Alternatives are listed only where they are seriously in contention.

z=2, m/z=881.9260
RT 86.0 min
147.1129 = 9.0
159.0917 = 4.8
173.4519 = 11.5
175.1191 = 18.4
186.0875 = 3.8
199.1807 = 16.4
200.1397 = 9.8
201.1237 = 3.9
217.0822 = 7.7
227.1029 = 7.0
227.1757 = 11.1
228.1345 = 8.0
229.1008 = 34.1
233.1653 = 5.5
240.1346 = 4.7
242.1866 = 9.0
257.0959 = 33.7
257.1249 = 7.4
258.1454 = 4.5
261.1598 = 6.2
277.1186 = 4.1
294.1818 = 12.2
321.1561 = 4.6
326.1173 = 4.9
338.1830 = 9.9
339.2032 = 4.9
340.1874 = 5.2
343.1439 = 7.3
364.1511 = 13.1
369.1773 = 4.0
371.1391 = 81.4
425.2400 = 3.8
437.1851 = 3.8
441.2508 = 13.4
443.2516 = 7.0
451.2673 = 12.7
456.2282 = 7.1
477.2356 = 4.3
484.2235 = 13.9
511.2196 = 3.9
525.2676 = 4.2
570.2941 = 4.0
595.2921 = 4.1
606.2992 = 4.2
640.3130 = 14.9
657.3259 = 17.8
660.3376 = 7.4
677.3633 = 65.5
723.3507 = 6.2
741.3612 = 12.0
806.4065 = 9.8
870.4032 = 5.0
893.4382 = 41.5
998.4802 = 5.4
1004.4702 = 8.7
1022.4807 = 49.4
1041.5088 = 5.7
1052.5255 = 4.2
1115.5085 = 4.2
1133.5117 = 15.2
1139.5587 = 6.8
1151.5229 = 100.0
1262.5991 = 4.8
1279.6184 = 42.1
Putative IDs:
- C[Pyro-carbamidomethyl]INLKEESEPEIYR (0.75)
Fragment assignments:
147.1129 = 9.0 unassigned
159.0917 = 4.8 unassigned
173.4519 = 11.5 unassigned
175.1191 = 18.4 y1+
186.0875 = 3.8 unassigned
199.1807 = 16.4 unassigned
200.1397 = 9.8 IN-CO internal
201.1237 = 3.9 unassigned
217.0822 = 7.7 ES internal
227.1029 = 7.0 EP internal
227.1757 = 11.1 unassigned
228.1345 = 8.0 IN internal
229.1008 = 34.1 a2+
233.1653 = 5.5 unassigned
240.1346 = 4.7 KE-H2O internal
242.1866 = 9.0 LK internal
257.0959 = 33.7 b2+
257.1249 = 7.4 unassigned
258.1454 = 4.5 KE internal
261.1598 = 6.2 unassigned
277.1186 = 4.1 unassigned
294.1818 = 12.2 unassigned
321.1561 = 4.6 y2-NH3+
326.1173 = 4.9 unassigned
338.1830 = 9.9 y2+
339.2032 = 4.9 unassigned
340.1874 = 5.2 PEI internal
343.1439 = 7.3 a3+
364.1511 = 13.1 unassigned
369.1773 = 4.0 unassigned
371.1391 = 81.4 b3+
425.2400 = 3.8 unassigned
437.1851 = 3.8 unassigned
441.2508 = 13.4 unassigned
443.2516 = 7.0 unassigned
451.2673 = 12.7 y3+
456.2282 = 7.1 a4+
477.2356 = 4.3 unassigned
484.2235 = 13.9 b4+
511.2196 = 3.9 unassigned
525.2676 = 4.2 unassigned
570.2941 = 4.0 unassigned
595.2921 = 4.1 b5-NH3+
606.2992 = 4.2 unassigned
640.3130 = 14.9 y10++
657.3259 = 17.8 unassigned
660.3376 = 7.4 y5-NH3+
677.3633 = 65.5 y5+
723.3507 = 6.2 b6-H2O+
741.3612 = 12.0 b6+
806.4065 = 9.8 y6+
870.4032 = 5.0 b7+
893.4382 = 41.5 y7+
998.4802 = 5.4 unassigned
1004.4702 = 8.7 y8-H2O+
1022.4807 = 49.4 y8+
1041.5088 = 5.7 unassigned
1052.5255 = 4.2 unassigned
1115.5085 = 4.2 unassigned
1133.5117 = 15.2 y9-H2O+
1139.5587 = 6.8 unassigned
1151.5229 = 100.0 y9+
1262.5991 = 4.8 y10-NH3+
1279.6184 = 42.1 y10+

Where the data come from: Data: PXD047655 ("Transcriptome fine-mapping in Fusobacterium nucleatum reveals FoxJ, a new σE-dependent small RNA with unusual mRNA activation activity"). The sample is from Fusobacterium nucleatum subsp. nucleatum ATCC 23726. Conditions of this sample: strain: ATCC 23726; material: cells; genome: NZ_CP028109.1. Peptides were produced with trypsin as the protease. The fragmentation method was HCD, and the measurements were made on Orbitrap Fusion.